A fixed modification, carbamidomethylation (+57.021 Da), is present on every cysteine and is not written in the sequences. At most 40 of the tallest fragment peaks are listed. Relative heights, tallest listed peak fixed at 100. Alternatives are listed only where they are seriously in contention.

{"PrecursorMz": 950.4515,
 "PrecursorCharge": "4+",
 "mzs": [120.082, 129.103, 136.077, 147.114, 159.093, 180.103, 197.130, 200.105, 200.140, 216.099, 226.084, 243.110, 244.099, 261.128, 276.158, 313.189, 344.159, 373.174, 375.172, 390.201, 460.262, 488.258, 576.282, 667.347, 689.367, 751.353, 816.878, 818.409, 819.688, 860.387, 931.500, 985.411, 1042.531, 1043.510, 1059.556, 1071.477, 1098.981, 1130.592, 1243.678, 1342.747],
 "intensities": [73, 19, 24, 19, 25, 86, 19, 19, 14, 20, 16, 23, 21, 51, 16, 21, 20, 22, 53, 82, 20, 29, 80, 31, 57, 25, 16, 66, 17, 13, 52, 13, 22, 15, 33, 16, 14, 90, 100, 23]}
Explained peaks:
147.114 y1
276.158 y2
390.201 y3
576.282 y4
689.367 y5
818.409 y6
931.500 y7
1059.556 y8
1130.592 y9
1243.678 y10
1342.747 y11
261.128 b2
375.172 b3
488.258 b4
1071.477 b10
751.353 b14^2
816.878 b15^2
860.387 b16^2
129.103 y1-H2O
373.174 y3-NH3
1042.531 y8-NH3
197.130 b2-CH4SO
1098.981 b20-H2O^2
460.262 a4
200.105 AQ internal
216.099 TN internal
243.110 NQ internal
313.189 IAQ internal
344.159 TNQ internal
120.082 Imm-F
159.093 Imm-W
Candidate: LM(+15.99)NLGCATGHPSFVMSCSFTNQVIAQLELWNEK
Certainty: 99%
Molecular formula: C165H256N44O51S4
Theoretical neutral mass: 3797.7674 Da
Error: +2.5 ppm
Share of listed intensity explained: 83%
Bonds covered: 18 of 32
Residues the ladder does not order: L1-M2, G5-H10, P11-V14, C17-Q22

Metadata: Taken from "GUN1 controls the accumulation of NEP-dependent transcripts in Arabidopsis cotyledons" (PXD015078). The sample derives from Arabidopsis thaliana. Recorded for this sample: strain: Col-0; genotype: wild type; material: seedlings (cotyledons); treatment: lincomycin; time: 6 days after sowing; extract: soluble protein fraction. The peptides result from digestion with trypsin. Source instrument: Q Exactive.